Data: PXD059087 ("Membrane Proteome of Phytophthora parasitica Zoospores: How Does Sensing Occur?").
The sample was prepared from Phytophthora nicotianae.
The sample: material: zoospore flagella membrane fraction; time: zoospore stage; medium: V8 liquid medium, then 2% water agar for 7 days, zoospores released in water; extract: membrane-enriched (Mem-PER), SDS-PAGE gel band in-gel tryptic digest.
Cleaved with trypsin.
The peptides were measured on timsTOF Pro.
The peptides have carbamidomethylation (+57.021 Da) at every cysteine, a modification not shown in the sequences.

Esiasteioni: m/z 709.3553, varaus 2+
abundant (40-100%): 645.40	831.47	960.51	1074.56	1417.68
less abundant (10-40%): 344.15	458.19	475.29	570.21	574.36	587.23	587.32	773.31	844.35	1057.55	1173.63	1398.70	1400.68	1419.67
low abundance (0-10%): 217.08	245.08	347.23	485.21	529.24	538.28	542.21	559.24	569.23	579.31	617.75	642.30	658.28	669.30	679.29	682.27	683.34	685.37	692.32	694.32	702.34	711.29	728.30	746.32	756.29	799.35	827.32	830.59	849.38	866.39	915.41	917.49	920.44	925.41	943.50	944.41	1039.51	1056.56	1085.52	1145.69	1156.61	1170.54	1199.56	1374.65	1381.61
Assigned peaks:
* 347.23 = y3+ +SIK
* 475.29 = y4+ +Q
* 574.36 = y5+ +V
* 645.40 = y6+ +A
* 831.47 = y7+ +W
* 960.51 = y8+ +E
* 1074.56 = y9+ +N
* 1173.63 = y10+ +V
* 587.32 = y10++
* 245.08 = b2+ +DE
* 344.15 = b3+ +V
* 458.19 = b4+ +N
* 587.23 = b5+ +E
* 773.31 = b6+ +W
* 844.35 = b7+ +A
* 943.50 = y8-NH3+
* 1056.56 = y9-H2O+
* 1057.55 = y9-NH3+
* 1156.61 = y10-NH3+
* 569.23 = b5-H2O+
* 570.21 = b5-NH3+
* 756.29 = b6-NH3+
* 827.32 = b7-NH3+
* 925.41 = b8-H2O+
* 217.08 = a2+
* 559.24 = a5+
* 529.24 = int(VNEW)
Matches: {"DEVNEWAVQSIK": "very strong"}
PTMs: none | Elemental formula: C62H96N16O22 | Error: +5.3 ppm | Share of listed intensity explained: 65% | Bond coverage: 8 of 11 | Observed mass: 1416.696 Da | Order taken from the database: D1-E2, S10-K12